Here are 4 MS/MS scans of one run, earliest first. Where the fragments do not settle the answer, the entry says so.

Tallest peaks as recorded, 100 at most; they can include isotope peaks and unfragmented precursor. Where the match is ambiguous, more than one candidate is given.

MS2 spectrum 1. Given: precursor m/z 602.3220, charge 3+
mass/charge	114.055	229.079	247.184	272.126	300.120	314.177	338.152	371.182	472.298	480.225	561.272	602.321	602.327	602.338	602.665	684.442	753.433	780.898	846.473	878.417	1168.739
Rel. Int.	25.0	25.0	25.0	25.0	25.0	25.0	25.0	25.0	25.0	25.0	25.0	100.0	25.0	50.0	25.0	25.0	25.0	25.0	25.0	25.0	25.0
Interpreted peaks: 684.44 = y6, 753.43 = y14(2+), 846.47 = y16(2+), 114.06 = b1, 229.08 = b2, 300.12 = b3, 878.42 = b9, 561.27 = b11(2+), 272.13 = a3, 602.33 = p(3+), 338.15 = internal AEH, 602.67 = p(3+) M+1
Proposed sequence: (ac)-ADAAEHALGKDPIEVVK
Reliability: 0.90

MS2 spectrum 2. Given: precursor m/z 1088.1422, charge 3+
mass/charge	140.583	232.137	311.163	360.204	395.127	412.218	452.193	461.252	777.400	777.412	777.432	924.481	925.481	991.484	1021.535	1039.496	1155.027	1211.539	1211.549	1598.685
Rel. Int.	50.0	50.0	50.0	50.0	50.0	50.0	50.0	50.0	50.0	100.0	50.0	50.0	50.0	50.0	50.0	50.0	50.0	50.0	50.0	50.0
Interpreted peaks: 360.20 = y3, 461.25 = y4, 777.40 = y8, 924.48 = y9, 1039.50 = y10, 1211.54 = y12, 925.48 = y9 M+1
Proposed sequence: ETQKEAT(ph)PAAEDDLEDDLGDDFGGTTTQGR
Reliability: 0.50
Lower-ranked matches: ET(ph)QKEATPAAEDDLEDDLGDDFGGTTTQGR - 0.10

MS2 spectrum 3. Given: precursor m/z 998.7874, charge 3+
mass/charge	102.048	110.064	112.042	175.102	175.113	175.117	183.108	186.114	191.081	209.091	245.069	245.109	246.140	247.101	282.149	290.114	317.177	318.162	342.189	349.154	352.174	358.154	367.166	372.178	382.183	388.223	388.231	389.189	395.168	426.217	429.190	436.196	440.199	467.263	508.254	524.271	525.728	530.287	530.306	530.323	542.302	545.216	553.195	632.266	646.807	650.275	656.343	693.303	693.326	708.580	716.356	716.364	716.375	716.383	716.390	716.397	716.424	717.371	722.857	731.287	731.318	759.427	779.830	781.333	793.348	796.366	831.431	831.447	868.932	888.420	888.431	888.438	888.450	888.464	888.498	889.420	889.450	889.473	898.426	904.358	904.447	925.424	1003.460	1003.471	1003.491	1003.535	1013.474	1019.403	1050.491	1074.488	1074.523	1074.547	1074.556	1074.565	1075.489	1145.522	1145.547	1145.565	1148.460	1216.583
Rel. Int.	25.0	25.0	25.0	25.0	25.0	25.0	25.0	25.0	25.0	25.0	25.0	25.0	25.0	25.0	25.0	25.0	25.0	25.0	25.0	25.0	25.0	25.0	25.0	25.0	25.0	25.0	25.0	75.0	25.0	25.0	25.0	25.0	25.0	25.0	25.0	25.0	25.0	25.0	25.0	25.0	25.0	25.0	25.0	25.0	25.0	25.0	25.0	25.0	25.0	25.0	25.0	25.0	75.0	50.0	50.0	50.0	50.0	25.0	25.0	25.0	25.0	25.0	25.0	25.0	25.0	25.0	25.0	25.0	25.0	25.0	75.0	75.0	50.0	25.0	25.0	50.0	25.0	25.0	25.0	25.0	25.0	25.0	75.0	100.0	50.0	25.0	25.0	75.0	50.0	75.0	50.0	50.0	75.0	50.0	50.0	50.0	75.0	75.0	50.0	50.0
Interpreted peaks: 175.12 = y1, 388.23 = y4, 530.31 = y6, 716.36 = y8, 888.42 = y10, 1003.46 = y11, 1074.49 = y12, 1145.52 = y13, 367.17 = b4, 904.36 = b9, 1019.40 = b10, 731.29 = b14(2+), 436.20 = y10-NH3(2+), 693.30 = b8-H3PO4, 525.73 = b11-H3PO4(2+)
Proposed sequence: HAGTAAS(ph)DLDELEAVM(ox)AAAADGDGEAAAAAR
Reliability: 0.55
Lower-ranked matches: HAGT(ph)AASDLDELEAVM(ox)AAAADGDGEAAAAAR - 0.30

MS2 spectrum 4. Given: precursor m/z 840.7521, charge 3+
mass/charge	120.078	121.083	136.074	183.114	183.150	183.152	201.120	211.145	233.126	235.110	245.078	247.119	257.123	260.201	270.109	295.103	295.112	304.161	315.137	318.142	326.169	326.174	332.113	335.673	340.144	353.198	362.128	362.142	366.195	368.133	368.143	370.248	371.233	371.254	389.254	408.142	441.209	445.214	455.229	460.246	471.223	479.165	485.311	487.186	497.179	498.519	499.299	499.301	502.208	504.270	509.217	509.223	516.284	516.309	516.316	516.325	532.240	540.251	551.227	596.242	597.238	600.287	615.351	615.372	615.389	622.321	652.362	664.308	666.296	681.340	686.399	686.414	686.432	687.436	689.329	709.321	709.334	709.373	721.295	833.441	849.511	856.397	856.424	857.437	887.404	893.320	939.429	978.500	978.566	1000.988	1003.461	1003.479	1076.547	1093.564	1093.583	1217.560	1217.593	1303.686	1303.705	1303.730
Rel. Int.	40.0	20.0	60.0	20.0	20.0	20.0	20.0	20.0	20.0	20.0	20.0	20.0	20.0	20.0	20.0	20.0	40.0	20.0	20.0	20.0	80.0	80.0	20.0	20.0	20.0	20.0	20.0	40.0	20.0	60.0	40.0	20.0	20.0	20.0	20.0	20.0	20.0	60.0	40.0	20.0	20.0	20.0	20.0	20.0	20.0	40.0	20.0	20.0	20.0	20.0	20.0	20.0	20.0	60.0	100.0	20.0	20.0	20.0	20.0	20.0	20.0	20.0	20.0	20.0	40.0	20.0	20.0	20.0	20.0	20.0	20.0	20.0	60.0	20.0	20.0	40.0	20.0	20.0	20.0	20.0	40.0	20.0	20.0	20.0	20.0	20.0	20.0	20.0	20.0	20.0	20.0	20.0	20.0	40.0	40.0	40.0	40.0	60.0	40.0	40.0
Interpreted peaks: 260.20 = y2, 516.32 = y4, 615.39 = y5, 686.41 = y6, 1093.56 = y9, 1303.69 = y11, 652.36 = y11(2+), 368.13 = b3, 497.18 = b4, 596.24 = b5, 709.32 = b6, 856.40 = b7, 370.25 = y3-H2O, 371.23 = y3-NH3, 499.30 = y4-NH3, 1076.55 = y9-NH3, 479.17 = b4-H2O, 532.24 = b5-CH4SO, 939.43 = b8-CH4SO, 326.17 = internal DPI, 362.14 = internal M(ox)VD, 408.14 = internal DEY, 136.07 = immonium Y
Proposed sequence: M(ox)GYEVLFM(ox)VDPIDEYAVQQLK
Reliability: 0.99

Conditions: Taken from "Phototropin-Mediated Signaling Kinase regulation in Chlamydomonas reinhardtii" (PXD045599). Origin (species): Chlamydomonas reinhardtii. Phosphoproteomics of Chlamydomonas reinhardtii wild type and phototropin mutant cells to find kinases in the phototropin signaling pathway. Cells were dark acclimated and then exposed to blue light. Proteolytic enzyme: trypsin. Instrument of acquisition: TripleTOF 5600.